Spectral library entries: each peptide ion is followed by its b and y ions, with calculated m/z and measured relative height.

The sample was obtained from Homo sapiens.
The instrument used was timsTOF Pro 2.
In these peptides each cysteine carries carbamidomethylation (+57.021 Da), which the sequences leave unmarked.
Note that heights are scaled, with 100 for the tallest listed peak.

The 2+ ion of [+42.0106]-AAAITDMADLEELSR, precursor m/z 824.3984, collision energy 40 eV
[
moz:256.13 | RelativeIntensity:100 | id:b(3)
moz:369.21 | RelativeIntensity:48 | id:b(4)
moz:375.24 | RelativeIntensity:79 | id:y(3)
moz:470.26 | RelativeIntensity:38 | id:b(5)
moz:504.28 | RelativeIntensity:81 | id:y(4)
moz:633.32 | RelativeIntensity:54 | id:y(5)
moz:716.33 | RelativeIntensity:24 | id:b(7)
moz:746.40 | RelativeIntensity:35 | id:y(6)
moz:861.43 | RelativeIntensity:40 | id:y(7)
moz:932.47 | RelativeIntensity:36 | id:y(8)
moz:1063.51 | RelativeIntensity:37 | id:y(9)
moz:1178.54 | RelativeIntensity:53 | id:y(10)
moz:1279.58 | RelativeIntensity:16 | id:y(11)
]

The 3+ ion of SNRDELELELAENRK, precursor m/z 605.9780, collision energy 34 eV
[
moz:365.71 | RelativeIntensity:53 | id:y(6)^2
moz:417.26 | RelativeIntensity:28 | id:y(3)
moz:422.69 | RelativeIntensity:25 | id:b(7)^2
moz:473.21 | RelativeIntensity:25 | id:b(4)
moz:546.30 | RelativeIntensity:65 | id:y(4)
moz:551.30 | RelativeIntensity:27 | id:y(9)^2
moz:600.30 | RelativeIntensity:20 | id:b(10)^2
moz:602.25 | RelativeIntensity:46 | id:b(5)
moz:617.34 | RelativeIntensity:25 | id:y(5)
moz:700.34 | RelativeIntensity:12 | id:b(12)^2
moz:715.34 | RelativeIntensity:66 | id:b(6)
moz:730.42 | RelativeIntensity:58 | id:y(6)
moz:807.93 | RelativeIntensity:28 | id:y(13)^2
moz:835.41 | RelativeIntensity:25 | id:b(14)^2
moz:844.38 | RelativeIntensity:100 | id:b(7)
moz:859.46 | RelativeIntensity:28 | id:y(7)
moz:957.46 | RelativeIntensity:19 | id:b(8)
moz:972.55 | RelativeIntensity:28 | id:y(8)
moz:1086.51 | RelativeIntensity:38 | id:b(9)
]

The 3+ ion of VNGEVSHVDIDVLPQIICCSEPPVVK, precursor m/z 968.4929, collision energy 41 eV
[
moz:246.18 | RelativeIntensity:14 | id:y(2)
moz:458.23 | RelativeIntensity:34 | id:y(8)^2
moz:538.25 | RelativeIntensity:91 | id:y(9)^2
moz:539.36 | RelativeIntensity:100 | id:y(5)
moz:583.28 | RelativeIntensity:99 | id:b(11)^2
moz:632.81 | RelativeIntensity:81 | id:b(12)^2
moz:668.40 | RelativeIntensity:49 | id:y(6)
moz:689.35 | RelativeIntensity:78 | id:b(13)^2
moz:723.34 | RelativeIntensity:41 | id:b(7)
moz:755.43 | RelativeIntensity:56 | id:y(7)
moz:763.89 | RelativeIntensity:83 | id:y(13)^2
moz:820.43 | RelativeIntensity:55 | id:y(14)^2
moz:822.41 | RelativeIntensity:34 | id:b(8)
moz:858.45 | RelativeIntensity:95 | id:b(16)^2
moz:914.99 | RelativeIntensity:70 | id:b(17)^2
moz:915.46 | RelativeIntensity:23 | id:y(8)
moz:1050.52 | RelativeIntensity:10 | id:b(10)
moz:1075.49 | RelativeIntensity:38 | id:y(9)
moz:1188.58 | RelativeIntensity:22 | id:y(10)
moz:1264.62 | RelativeIntensity:40 | id:b(12)
moz:1301.66 | RelativeIntensity:10 | id:y(11)
moz:1377.70 | RelativeIntensity:10 | id:b(13)
moz:1429.72 | RelativeIntensity:48 | id:y(12)
moz:1526.77 | RelativeIntensity:10 | id:y(13)
]

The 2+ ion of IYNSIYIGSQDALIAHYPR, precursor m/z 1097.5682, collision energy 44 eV
[
moz:572.29 | RelativeIntensity:100 | id:y(4)
moz:591.31 | RelativeIntensity:46 | id:b(5)
moz:643.33 | RelativeIntensity:95 | id:y(5)
moz:756.42 | RelativeIntensity:54 | id:y(6)
moz:869.50 | RelativeIntensity:46 | id:y(7)
moz:940.54 | RelativeIntensity:58 | id:y(8)
moz:1055.56 | RelativeIntensity:69 | id:y(9)
moz:1327.68 | RelativeIntensity:69 | id:y(12)
moz:1438.72 | RelativeIntensity:59 | id:b(13)
moz:1440.76 | RelativeIntensity:46 | id:y(13)
moz:1603.82 | RelativeIntensity:28 | id:y(14)
]